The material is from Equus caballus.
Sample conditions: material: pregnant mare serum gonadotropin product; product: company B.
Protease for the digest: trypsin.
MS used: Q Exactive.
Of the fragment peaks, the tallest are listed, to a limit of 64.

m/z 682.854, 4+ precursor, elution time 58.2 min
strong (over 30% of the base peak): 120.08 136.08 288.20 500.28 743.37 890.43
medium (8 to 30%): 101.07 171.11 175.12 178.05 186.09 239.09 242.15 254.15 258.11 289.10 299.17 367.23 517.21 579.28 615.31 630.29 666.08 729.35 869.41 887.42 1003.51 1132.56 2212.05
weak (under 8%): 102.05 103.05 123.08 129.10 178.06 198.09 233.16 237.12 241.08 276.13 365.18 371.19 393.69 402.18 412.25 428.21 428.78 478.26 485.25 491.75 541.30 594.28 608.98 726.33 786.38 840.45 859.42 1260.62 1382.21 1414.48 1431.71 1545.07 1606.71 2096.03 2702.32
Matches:
1. C[Carbamidomethyl]QLDLVGTLGQLGLQELFQDPDLR: 0.99
PTMs: carbamidomethylation on C1; Calculated monoisotopic mass: 2727.3902 Da; Explained intensity: 72%; Cleavages seen: 16 of 23; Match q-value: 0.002; Source protein: Serpin family F member 2 (SERPINF2, A0A9L0TER8); Residues: 407-430
Fragment ions: 101.07 -> immonium Q, 102.05 -> immonium E, 120.08 -> immonium F, 171.11 -> int(LG), 175.12 -> y1, 186.09 -> int(GQ), 242.15 -> int(QL), 258.11 -> int(QE), 276.13 -> int(FQ), 288.20 -> y2, 289.10 -> b2, 299.17 -> int(LGQ), 371.19 -> int(LQE), 402.18 -> b3, 412.25 -> int(LGQL), 428.21 -> int(GLQE), 500.28 -> y4, 517.21 -> b4, 615.31 -> y5, 630.29 -> b5, 726.33 -> y6-NH3, 729.35 -> b6, 743.37 -> y6, 786.38 -> b7, 869.41 -> b8-H2O, 887.42 -> b8, 890.43 -> y7, 1003.51 -> y8, 1132.56 -> y9, 1260.62 -> y10